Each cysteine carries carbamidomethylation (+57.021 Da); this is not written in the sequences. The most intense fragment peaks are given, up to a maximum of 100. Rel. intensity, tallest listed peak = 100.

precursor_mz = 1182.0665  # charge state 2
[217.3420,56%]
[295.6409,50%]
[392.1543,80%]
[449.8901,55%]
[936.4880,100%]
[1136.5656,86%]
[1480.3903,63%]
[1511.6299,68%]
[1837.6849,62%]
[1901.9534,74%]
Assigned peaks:
y7+: 936.4880
y9+: 1136.5656
b3+: 392.1543
ID: NNYALNTTATYAEPYRPIQY
Posterior probability: 60%
Runners-up: none of these - 40%
Observed mass: 2362.118 Da

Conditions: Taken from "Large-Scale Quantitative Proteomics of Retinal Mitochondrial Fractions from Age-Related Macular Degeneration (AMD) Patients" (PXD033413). The sample is from Homo sapiens. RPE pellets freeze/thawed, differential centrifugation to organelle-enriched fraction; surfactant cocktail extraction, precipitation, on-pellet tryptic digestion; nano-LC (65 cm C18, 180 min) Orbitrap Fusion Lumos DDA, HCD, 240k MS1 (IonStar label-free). Protein digestion was performed with trypsin. Spectra from Orbitrap Fusion Lumos.